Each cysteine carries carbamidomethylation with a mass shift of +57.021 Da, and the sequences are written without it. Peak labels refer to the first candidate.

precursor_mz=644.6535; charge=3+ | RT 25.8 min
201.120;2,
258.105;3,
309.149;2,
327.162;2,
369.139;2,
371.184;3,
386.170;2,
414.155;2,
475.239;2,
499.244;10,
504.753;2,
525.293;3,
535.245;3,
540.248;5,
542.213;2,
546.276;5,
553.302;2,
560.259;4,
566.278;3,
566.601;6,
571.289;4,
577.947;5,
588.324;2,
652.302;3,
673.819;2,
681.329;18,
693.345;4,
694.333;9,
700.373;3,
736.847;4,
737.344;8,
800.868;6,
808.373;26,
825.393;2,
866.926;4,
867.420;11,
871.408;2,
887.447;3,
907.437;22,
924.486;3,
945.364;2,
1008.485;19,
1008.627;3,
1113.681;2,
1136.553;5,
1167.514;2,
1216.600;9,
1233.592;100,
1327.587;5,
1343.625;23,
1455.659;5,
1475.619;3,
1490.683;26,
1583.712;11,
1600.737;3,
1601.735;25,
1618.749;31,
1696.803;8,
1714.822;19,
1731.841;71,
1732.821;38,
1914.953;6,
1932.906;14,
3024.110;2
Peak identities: 475.239 y3 | 546.276 y4 | 693.345 y5 | 808.373 y6 | 907.437 y7 | 1008.485 y8 | 504.753 y8^2 | 1136.553 y9 | 1233.592 y10 | 681.329 y11^2 | 1490.683 y12 | 1618.749 y13 | 1731.841 y14 | 577.947 y14^3 | 201.120 b2 | 924.486 b8 | 560.259 y9-NH3^2 | 1343.625 y11-H2O | 736.847 y12-H2O^2 | 737.344 y12-NH3^2 | 1600.737 y13-H2O | 1601.735 y13-NH3 | 800.868 y13-H2O^2 | 1714.822 y14-NH3 | 553.302 b5-H2O | 258.105 int QE | 327.162 int PQT
Possible peptides:
  TVLQEQPQTVDFAHYR (99%)
Modified residues: none | Chemical formula: C86H130N24O27 | Cleavages seen: 12 of 15 | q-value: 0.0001 | From protein: ATP synthase subunit d, mitochondrial (PDIGIT_LOCUS1398, A0A9W4XE41) | Location: 45-60 | Taxon: Periconia digitata

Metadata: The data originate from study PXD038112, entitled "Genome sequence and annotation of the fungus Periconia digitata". Derived from Periconia digitata. The sample: strain: Y3 (CNCM I-4278); material: mycelium. The proteins underwent trypsin digestion. Instrument for these spectra: timsTOF Pro.